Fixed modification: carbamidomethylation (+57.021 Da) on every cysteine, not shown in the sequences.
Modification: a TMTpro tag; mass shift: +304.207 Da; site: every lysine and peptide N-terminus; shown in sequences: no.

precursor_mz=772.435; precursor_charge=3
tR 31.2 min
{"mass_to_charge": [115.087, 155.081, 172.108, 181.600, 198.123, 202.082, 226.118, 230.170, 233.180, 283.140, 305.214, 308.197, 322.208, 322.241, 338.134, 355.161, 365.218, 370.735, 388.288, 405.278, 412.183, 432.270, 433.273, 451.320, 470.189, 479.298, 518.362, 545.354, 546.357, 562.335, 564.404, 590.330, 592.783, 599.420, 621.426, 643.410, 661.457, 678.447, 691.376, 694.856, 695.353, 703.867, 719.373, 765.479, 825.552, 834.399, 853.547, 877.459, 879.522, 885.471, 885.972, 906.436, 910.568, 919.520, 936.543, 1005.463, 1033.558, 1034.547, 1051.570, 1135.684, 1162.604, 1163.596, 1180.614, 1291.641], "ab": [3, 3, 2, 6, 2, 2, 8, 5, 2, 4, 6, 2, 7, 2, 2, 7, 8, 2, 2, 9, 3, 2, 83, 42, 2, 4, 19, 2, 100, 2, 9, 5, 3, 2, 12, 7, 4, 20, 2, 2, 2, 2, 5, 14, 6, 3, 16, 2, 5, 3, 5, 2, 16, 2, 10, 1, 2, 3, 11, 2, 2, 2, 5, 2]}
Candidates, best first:
1. QIPPLGPQEN[+0.9840]GNSGGIK, 0.99
Elemental formula: C89[13C]14H169N23[15N]4O32
Protein match: Ras-related protein Rab-31 (Rab31, Q921E2)
Protein positions: 166-182
Taxon: Mus musculus
Order taken from the database: P4-L5, P7-Q8
Assigned peaks: {"internal GP": 155.081, "internal PQ-CO": 198.123, "internal NS": 202.082, "internal PQ": 226.118, "internal GPQ": 283.140, "intact tag": 305.214, "internal IPP": 308.197, "internal PQE": 355.161, "internal PPLG": 365.218, "a1": 405.278, "internal GPQE": 412.183, "b1": 433.273, "y1": 451.320, "internal PQEN[+0.9840]": 470.189, "a2": 518.362, "b2": 546.357, "y2": 564.404, "internal PPLGPQ": 590.330, "y3": 621.426, "b3": 643.410, "y4": 678.447, "y11-NH3(2+)": 694.856, "y11-NH3(2+) isotope": 695.353, "y5": 765.479, "a5": 825.552, "b5": 853.547, "y6": 879.522, "y15(2+)": 885.471, "y15(2+) isotope": 885.972, "b6": 910.568, "y7-NH3": 919.520, "y7": 936.543, "y8-H2O": 1033.558, "y8-NH3": 1034.547, "y8": 1051.570, "b8": 1135.684, "y9-H2O": 1162.604, "y9-NH3": 1163.596, "y9": 1180.614, "y10-NH3": 1291.641}

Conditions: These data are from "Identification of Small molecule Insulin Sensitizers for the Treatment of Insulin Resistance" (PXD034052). The sample is from Mus musculus. Conditions of this sample: multiplex: pooled TMTpro-16plex channels of mixed experimental conditions. Digestion was done with trypsin. Instrument: Orbitrap Eclipse, HCD.